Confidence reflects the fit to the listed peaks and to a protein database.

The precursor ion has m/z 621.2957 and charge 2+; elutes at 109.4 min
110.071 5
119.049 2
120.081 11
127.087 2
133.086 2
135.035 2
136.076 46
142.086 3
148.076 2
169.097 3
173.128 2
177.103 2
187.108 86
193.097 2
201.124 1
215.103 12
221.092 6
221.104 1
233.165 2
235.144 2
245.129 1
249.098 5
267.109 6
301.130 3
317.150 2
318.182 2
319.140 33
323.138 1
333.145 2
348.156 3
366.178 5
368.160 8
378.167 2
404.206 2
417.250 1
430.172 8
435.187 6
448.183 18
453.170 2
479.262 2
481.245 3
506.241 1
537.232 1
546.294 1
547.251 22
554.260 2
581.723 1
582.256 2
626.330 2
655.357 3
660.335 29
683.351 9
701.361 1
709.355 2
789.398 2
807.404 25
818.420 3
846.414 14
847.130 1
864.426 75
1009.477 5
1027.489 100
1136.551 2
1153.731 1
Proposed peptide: DVYGFLVEHY
How sure: 99%
Modified residues: none; Mass error: +0.3 ppm; Protein match: Intraflagellar transport protein 140 homolog (IFT140, Q96RY7); Protein's organism: Homo sapiens; Order taken from the database: D1-V2, H9-Y10
Peak labels: Imm-H (110.07), Imm-F (120.08), Imm-Y (136.08), a2 (187.11), internal YG-CO (193.10), b2 (215.10), internal YG (221.09), internal EH-H2O (249.10), internal EH (267.11), y2-H2O (301.13), internal GFL (318.18), y2 (319.14), internal VEH (366.18), internal YGF (368.16), b3 (378.17), y6²⁺ (404.21), internal GFLV (417.25), y3-H2O (430.17), b4 (435.19), y3 (448.18), internal LVEH (479.26), internal YGFL (481.25), y4 (547.25), a5 (554.26), b5 (582.26), y5 (660.34), y6-H2O (789.40), y6 (807.40), y7-H2O (846.41), y7 (864.43), y8-H2O (1009.48), y8 (1027.49)

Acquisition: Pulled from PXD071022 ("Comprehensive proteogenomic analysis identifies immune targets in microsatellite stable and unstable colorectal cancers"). Organism(s): Homo sapiens. Experimental condition: material: primary tumor tissue (colon); clinical group: colorectal adenocarcinoma; extract: HLA class I peptides (W6/32 immunoprecipitation). The peptides were analyzed without enzymatic digestion. The peptides were measured on Orbitrap Ascend.